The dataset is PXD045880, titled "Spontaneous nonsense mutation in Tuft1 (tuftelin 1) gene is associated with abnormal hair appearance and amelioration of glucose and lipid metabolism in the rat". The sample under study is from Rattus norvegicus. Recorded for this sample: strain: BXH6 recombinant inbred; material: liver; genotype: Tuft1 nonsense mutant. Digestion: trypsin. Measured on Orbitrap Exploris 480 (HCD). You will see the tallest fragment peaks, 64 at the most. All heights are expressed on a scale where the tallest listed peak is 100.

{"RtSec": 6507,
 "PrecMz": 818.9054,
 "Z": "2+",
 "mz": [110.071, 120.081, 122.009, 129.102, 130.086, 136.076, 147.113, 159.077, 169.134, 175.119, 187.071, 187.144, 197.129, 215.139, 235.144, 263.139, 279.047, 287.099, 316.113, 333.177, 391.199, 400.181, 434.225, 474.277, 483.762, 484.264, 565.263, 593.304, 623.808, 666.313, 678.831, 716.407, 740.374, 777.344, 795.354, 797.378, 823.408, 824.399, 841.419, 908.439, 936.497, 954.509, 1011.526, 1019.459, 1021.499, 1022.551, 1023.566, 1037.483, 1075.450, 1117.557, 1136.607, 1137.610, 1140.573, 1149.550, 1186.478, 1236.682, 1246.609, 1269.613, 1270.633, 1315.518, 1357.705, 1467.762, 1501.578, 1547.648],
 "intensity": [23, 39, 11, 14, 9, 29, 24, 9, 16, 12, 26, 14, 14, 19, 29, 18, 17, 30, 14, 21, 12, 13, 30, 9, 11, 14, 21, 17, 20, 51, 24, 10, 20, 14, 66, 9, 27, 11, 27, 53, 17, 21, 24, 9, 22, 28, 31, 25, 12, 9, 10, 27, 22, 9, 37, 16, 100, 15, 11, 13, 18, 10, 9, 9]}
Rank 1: YVQPQGC[Methylthio]VLEWIR
Probability correct: 99%
Could also be: none found
Modifications: methylthio (MMTS) blocking on C7; Theoretical neutral mass: 1635.7902 Da; Precursor error: +3.7 ppm; Bond coverage: 7 of 12; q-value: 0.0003; Measured neutral mass: 1635.796 Da; Order taken from the database: Y1-V2, G6-V8, L9-E10, W11-I12
Peak annotations:
  175.119 y1
  474.277 y3
  716.407 y5
  1021.499 y8
  1149.550 y9
  1246.609 y10
  623.808 y10++
  263.139 b2
  391.199 b3
  678.831 y11-H2O++
  235.144 a2
  136.076 immonium Y